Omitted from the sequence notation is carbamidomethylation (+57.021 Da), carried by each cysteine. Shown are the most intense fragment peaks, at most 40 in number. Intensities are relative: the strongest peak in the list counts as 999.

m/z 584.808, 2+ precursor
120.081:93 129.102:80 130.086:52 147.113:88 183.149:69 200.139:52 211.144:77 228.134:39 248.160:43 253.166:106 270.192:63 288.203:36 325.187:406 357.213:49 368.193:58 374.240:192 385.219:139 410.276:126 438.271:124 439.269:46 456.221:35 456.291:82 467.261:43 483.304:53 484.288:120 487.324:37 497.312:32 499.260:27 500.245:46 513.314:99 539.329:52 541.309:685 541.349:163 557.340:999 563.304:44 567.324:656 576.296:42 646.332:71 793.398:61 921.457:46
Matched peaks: nothing assigned
First choice: unknown

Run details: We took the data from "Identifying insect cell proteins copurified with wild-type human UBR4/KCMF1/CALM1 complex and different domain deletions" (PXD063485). Sample origin: Trichoplusia ni. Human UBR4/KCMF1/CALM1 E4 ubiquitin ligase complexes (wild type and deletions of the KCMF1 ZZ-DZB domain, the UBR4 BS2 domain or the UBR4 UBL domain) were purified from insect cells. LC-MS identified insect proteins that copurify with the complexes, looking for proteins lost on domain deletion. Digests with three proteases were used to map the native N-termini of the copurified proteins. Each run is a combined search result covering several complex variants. Conditions of this sample: strain: High Five cells; material: purified recombinant human UBR4/KCMF1/CALM1 complex with copurified insect proteins; extract: HisTrap affinity and size-exclusion purification. The sample was digested using trypsin. Recorded with HCD fragmentation (instrument: Orbitrap Exploris 480).